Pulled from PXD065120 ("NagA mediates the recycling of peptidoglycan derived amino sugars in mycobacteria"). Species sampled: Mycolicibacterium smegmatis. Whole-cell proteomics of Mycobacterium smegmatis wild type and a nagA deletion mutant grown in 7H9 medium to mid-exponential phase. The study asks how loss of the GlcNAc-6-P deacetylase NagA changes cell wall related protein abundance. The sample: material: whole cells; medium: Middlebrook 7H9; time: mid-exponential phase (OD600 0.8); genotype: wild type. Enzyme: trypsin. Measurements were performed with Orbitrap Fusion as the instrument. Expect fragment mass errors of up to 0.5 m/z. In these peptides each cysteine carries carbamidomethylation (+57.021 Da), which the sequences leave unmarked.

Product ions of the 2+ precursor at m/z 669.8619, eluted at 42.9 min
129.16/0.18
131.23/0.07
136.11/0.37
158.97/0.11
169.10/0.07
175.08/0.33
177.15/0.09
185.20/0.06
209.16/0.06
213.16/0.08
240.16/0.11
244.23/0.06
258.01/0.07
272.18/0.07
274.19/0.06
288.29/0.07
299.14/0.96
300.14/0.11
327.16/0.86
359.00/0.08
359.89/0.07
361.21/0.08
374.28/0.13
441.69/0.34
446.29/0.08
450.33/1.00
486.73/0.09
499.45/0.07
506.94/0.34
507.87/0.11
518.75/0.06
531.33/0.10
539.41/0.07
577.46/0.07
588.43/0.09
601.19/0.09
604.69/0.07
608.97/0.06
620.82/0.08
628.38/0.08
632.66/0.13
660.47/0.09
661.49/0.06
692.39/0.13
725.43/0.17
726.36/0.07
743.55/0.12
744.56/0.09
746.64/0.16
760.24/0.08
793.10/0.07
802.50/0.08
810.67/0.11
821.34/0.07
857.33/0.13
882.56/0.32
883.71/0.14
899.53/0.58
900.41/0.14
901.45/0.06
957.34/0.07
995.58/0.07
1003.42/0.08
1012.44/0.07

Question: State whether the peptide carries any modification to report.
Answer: Negative.

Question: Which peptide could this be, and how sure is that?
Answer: {"YYLPAAESLRR": "very high"}

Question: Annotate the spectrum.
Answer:
175.08 → y1
299.14 → a2
327.16 → b2
450.33 → y8²⁺
506.94 → y9²⁺
531.33 → y4
588.43 → y10²⁺
660.47 → y5
802.50 → y7
899.53 → y8
900.41 → y8 iso1
995.58 → y9-NH3

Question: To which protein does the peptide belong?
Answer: glycogen phosphorylase (MSMEG_4915, A0R1Y2), residues 717 to 727.

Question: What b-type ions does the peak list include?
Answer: b2.

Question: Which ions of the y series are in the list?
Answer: y1, y4, y5, y7, y8, y9 and y10.